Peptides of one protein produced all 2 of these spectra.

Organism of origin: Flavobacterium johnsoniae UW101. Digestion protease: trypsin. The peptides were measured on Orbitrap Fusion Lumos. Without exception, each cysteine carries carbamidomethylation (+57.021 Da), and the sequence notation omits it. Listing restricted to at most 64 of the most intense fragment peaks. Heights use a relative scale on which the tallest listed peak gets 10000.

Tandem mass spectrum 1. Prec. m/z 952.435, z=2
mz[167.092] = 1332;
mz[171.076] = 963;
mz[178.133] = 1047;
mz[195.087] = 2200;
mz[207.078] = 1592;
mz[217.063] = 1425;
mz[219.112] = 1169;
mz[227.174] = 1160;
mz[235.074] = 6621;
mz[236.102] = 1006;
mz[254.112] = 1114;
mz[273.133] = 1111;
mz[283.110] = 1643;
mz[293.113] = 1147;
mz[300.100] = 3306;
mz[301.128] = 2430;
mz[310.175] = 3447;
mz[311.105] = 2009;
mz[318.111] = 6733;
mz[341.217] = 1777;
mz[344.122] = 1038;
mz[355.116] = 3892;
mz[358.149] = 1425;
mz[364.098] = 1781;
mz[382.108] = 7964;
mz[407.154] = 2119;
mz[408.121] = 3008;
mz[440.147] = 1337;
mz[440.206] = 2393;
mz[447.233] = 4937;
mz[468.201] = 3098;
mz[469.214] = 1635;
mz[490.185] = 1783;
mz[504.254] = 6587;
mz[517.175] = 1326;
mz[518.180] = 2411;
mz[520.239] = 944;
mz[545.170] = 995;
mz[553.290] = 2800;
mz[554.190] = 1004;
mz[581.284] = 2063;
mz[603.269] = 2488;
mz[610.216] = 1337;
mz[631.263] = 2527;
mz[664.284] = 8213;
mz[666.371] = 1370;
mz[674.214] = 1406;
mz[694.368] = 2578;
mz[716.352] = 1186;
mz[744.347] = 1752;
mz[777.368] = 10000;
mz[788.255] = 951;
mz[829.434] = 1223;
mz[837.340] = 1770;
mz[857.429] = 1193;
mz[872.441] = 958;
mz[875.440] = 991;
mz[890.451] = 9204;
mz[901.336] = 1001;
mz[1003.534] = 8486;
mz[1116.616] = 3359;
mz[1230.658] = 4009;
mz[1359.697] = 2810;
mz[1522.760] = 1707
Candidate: M[+15.9949]SM[+15.9949]YENIIILCGHYK (99%)
Matched peaks: int GH-CO = 167.092, b2-CH4SO = 171.076, int GH = 195.087, a2 = 207.078, b2-H2O = 217.063, int II = 227.174, b2 = 235.074, int HY-CO = 273.133, int M[+15.9949]Y-CO = 283.110, int YE = 293.113, int HY = 301.128, y2 = 310.175, int M[+15.9949]Y = 311.105, b3-CH4SO = 318.111, int NII = 341.217, int CGH = 355.116, int GHY = 358.149, b3-H2O = 364.098, b3 = 382.108, int YEN = 407.154, int M[+15.9949]YE = 440.147, y3 = 447.233, int LCGH = 468.201, y4 = 504.254, a4 = 517.175, int CGHY = 518.180, int YENI = 520.239, b4 = 545.170, int M[+15.9949]YEN = 554.190, b5-CH4SO = 610.216, y5 = 664.284, b5 = 674.214, y6 = 777.368, b6 = 788.255, b7-CH4SO = 837.340, y7 = 890.451, b7 = 901.336, y8 = 1003.534, y9 = 1116.616, y10 = 1230.658, y11 = 1359.697, y12 = 1522.760

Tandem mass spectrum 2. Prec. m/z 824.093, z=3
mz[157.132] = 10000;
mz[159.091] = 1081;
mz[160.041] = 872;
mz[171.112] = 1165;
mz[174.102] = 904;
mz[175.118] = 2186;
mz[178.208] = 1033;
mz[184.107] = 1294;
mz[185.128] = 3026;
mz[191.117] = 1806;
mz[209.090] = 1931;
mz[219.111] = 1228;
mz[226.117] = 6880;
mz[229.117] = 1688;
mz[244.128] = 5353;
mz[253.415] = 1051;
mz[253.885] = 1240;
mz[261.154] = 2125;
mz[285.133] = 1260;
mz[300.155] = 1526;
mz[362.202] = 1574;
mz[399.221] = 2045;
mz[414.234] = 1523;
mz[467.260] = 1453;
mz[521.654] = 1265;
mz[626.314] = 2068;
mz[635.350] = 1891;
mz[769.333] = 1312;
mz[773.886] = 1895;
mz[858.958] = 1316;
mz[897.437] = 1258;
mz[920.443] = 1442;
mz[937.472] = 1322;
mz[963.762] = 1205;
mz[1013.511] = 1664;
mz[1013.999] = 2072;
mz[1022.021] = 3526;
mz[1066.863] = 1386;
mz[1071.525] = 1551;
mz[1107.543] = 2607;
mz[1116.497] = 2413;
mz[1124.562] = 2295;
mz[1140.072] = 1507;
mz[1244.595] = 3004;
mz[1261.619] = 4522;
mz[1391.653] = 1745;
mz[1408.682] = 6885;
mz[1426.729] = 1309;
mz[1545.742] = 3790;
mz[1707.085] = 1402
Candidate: AIDKGLVEVHFHNLRDYTTNK (99%)
Matched peaks: a2 = 157.132, int GL = 171.112, b2 = 185.128, int ID = 229.117, y2-NH3 = 244.128, y2 = 261.154, int HF = 285.133, b3 = 300.155, y3 = 362.202, int GLVE = 399.221, int IDKG = 414.234, b5-H2O = 467.260, y5 = 626.314, y7 = 897.437, y17-NH3++ = 1013.511, y17++ = 1022.021, y9-NH3 = 1107.543, y9 = 1124.562, y10-NH3 = 1244.595, y10 = 1261.619, y11-NH3 = 1391.653, y11 = 1408.682, y12 = 1545.742

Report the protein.
tRNA (guanine-N(1)-)-methyltransferase (trmD, A5FHV7).

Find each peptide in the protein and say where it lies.
AIDKGLVEVHFHNLRDYTTNK (25-45), MSMYENIIILCGHYK (101-115).

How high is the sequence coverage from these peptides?
Of the 226 residues in the protein, the peptides cover 36, or 16%.